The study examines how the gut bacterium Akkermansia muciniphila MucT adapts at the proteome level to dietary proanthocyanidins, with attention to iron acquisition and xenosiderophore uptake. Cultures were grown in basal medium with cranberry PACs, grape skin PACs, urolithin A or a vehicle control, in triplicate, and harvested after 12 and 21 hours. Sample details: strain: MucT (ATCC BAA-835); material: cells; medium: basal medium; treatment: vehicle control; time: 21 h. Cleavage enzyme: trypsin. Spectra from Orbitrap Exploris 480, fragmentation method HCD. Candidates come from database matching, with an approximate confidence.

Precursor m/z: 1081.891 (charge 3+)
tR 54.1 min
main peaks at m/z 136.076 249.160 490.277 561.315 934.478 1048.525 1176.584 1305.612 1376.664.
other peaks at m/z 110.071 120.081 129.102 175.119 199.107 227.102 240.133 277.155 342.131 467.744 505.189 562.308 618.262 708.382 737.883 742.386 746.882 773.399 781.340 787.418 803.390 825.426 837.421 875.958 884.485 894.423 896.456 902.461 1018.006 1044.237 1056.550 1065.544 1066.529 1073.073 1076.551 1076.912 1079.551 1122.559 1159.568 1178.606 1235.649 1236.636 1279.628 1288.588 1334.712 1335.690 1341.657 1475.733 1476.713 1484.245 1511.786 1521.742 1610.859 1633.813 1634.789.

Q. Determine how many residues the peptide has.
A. The peptide is 29 residues long.

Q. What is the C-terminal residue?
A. R = arginine.

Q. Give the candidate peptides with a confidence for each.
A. YLPEDYLGKVYGIVGTVAEQNPEFAPFAR, probability 99%

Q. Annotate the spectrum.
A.
mz,ion
120.081,imm F
136.076,imm Y
175.119,y1
199.107,int PE-CO
227.102,int PE
249.160,a2
277.155,b2
342.131,int PED
467.744,y8^2+
490.277,y4
561.315,y5
708.382,y6
781.340,b6
825.426,b15-H2O^2+
837.421,y7
875.958,b16-H2O^2+
894.423,b7
934.478,y8
1048.525,y9
1079.551,b9
1159.568,y10-NH3
1176.584,y10
1178.606,b10
1288.588,y11-NH3
1305.612,y11
1376.664,y12
1475.733,y13
1484.245,y27^2+
1511.786,b13
1610.859,b14
1633.813,y15

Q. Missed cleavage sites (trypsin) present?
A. Number missed: 1, directly after K9.

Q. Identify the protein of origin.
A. DNA topoisomerase (Amuc_0898, B2UQJ6), residues 338 to 366.